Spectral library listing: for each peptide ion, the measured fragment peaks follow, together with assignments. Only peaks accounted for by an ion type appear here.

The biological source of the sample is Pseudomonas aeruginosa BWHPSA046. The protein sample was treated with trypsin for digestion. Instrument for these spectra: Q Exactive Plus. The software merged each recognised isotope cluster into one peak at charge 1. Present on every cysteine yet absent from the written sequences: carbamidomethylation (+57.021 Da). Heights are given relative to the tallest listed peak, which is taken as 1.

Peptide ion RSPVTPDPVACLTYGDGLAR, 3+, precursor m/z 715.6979
1. 175.119 0.45 <y1>
2. 242.152 0.09 <internal-GLA>
3. 416.262 0.33 <y4>
4. 531.292 0.14 <y5>
5. 541.311 0.32 <b5>
6. 588.306 0.37 <y6>
7. 697.861 0.17 <b13(2+)>
8. 751.374 0.53 <y7>
9. 753.390 1.00 <b7>
10. 850.435 0.12 <b8>
11. 852.422 0.80 <y8>
12. 965.501 0.27 <y9>
13. 1020.543 0.26 <b10>
14. 1125.530 0.41 <y10>
15. 1196.578 0.35 <y11>
Conf.: firm

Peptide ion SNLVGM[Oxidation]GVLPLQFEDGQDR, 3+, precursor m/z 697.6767
1. 175.119 0.23 <y1>
2. 183.149 0.26 <internal-LP-CO>
3. 202.082 0.38 <b2>
4. 211.144 0.19 <internal-LP>
5. 242.150 0.05 <internal-LQ>
6. 287.172 0.05 <a3>
7. 315.167 0.30 <b3>
8. 339.203 0.36 <internal-PLQ>
9. 361.156 0.08 <internal-VGM[Oxidation]G>
10. 414.236 0.06 <b4>
11. 418.206 0.05 <y3>
12. 475.226 0.66 <y4>
13. 488.709 0.07 <y8-H2O(2+)>
14. 572.238 0.05 <y5-H2O>
15. 590.252 0.79 <y5>
16. 675.312 0.07 <b7>
17. 701.288 0.06 <y6-H2O>
18. 719.296 0.57 <y6>
19. 746.390 0.05 <a8>
20. 756.372 0.06 <b8-H2O>
21. 757.362 0.11 <b8-NH3>
22. 774.383 0.22 <b8>
23. 823.471 0.04 <b9-CH4SO>
24. 866.364 1.00 <y7>
25. 870.444 0.16 <b9-NH3>
26. 887.469 0.20 <b9>
27. 977.399 0.18 <y8-NH3>
28. 994.418 0.40 <y8>
29. 1107.515 0.08 <y9>
30. 1187.538 0.11 <y10-NH3>
31. 1204.560 0.91 <y10>
32. 1317.644 0.18 <y11>
Conf.: firm

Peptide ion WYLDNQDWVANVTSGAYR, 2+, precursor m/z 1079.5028
1. 159.092 0.14 <imm. W>
2. 175.119 0.10 <y1>
3. 243.109 0.05 <internal-NQ>
4. 315.167 0.05 <internal-NVT>
5. 322.155 0.41 <a2>
6. 338.183 0.10 <y2>
7. 350.150 0.27 <b2>
8. 358.135 0.06 <internal-DNQ>
9. 463.235 0.03 <b3>
10. 466.242 0.09 <y4>
11. 553.273 0.15 <y5>
12. 654.321 0.47 <y6>
13. 675.282 0.02 <b5-NH3>
14. 692.301 0.02 <b5>
15. 753.390 0.17 <y7>
16. 803.337 0.06 <b6-NH3>
17. 820.358 0.04 <b6>
18. 867.430 0.39 <y8>
19. 918.373 0.05 <b7-NH3>
20. 921.432 0.03 <y9-NH3>
21. 938.469 1.00 <y9>
22. 1037.541 0.60 <y10>
23. 1121.463 0.02 <b8>
24. 1223.617 0.58 <y11>
25. 1338.646 0.35 <y12>
26. 1466.698 0.22 <y13>
27. 1580.750 0.16 <y14>
28. 1678.765 0.04 <y15-NH3>
29. 1695.777 0.38 <y15>
30. 1808.860 0.29 <y16>
Conf.: firm

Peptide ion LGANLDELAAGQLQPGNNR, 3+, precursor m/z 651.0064
1. 175.119 0.07 <y1>
2. 242.150 0.03 <b3>
3. 257.123 0.05 <internal-AGQ>
4. 279.142 0.12 <y5(2+)>
5. 460.227 0.06 <y4>
6. 557.278 1.00 <y5>
7. 685.335 0.18 <y6>
8. 713.348 0.04 <b7>
9. 798.416 0.16 <y7>
10. 826.426 0.04 <b8>
11. 897.467 0.09 <b9>
12. 968.501 0.04 <b10>
13. 983.499 0.07 <y9>
14. 1153.589 0.04 <b12>
Conf.: firm

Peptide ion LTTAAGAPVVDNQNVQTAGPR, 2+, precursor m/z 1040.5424
1. 197.128 0.02 <b2-H2O>
2. 271.140 0.01 <internal-AAGA>
3. 298.176 0.03 <b3-H2O>
4. 325.187 0.01 <internal-GAPV>
5. 327.166 0.01 <internal-TAGP>
6. 329.192 0.03 <y3>
7. 345.176 0.02 <internal-TTAA>
8. 369.213 0.02 <b4-H2O>
9. 400.230 0.01 <y4>
10. 440.249 0.02 <b5-H2O>
11. 497.272 0.02 <b6-H2O>
12. 501.278 0.03 <y5>
13. 515.281 0.02 <b6>
14. 558.324 0.01 <a7>
15. 568.309 0.07 <b7-H2O>
16. 586.320 0.03 <b7>
17. 629.335 0.04 <y6>
18. 728.407 0.01 <y7>
19. 739.367 0.01 <y14-NH3(2+)>
20. 842.445 0.03 <y8>
21. 970.506 0.02 <y9>
22. 1084.550 0.09 <y10>
23. 1199.575 0.13 <y11>
24. 1298.642 0.11 <y12>
25. 1397.704 0.02 <y13>
26. 1477.744 0.04 <y14-NH3>
27. 1494.764 1.00 <y14>
28. 1565.798 0.06 <y15>
29. 1622.821 0.17 <y16>
30. 1693.861 0.03 <y17>
Conf.: firm